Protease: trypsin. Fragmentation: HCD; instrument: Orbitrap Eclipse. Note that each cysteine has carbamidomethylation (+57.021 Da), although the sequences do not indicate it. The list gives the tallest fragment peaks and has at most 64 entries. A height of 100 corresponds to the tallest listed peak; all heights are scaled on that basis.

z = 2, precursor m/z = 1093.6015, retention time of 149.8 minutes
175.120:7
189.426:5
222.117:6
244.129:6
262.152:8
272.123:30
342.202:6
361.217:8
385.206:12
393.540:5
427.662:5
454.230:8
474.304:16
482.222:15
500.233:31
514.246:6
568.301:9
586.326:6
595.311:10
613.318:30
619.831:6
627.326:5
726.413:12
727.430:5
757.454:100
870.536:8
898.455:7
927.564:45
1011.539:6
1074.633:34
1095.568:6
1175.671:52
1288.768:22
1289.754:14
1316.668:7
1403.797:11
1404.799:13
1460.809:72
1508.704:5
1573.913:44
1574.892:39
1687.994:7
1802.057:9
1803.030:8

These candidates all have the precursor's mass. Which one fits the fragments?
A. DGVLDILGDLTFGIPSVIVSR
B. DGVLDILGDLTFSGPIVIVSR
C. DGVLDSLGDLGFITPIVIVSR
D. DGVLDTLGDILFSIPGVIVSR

A (DGVLDILGDLTFGIPSVIVSR). How many b and y ions match? 21 for A, 18 for B, 7 for C and 9 for D.

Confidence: 0.99
Fragment matches:
ion	m/z
y1	175.120
a3	244.129
y2	262.152
b3	272.123
internal LDI	342.202
y3	361.217
b4	385.206
y4	474.304
b5-18	482.222
b5	500.233
b6-18	595.311
b6	613.318
b7	726.413
y7	757.454
y8	870.536
b9	898.455
y9	927.564
b10	1011.539
y10	1074.633
y11	1175.671
y12	1288.768
b13	1316.668
y13	1403.797
y13+i	1404.799
y14	1460.809
y15	1573.913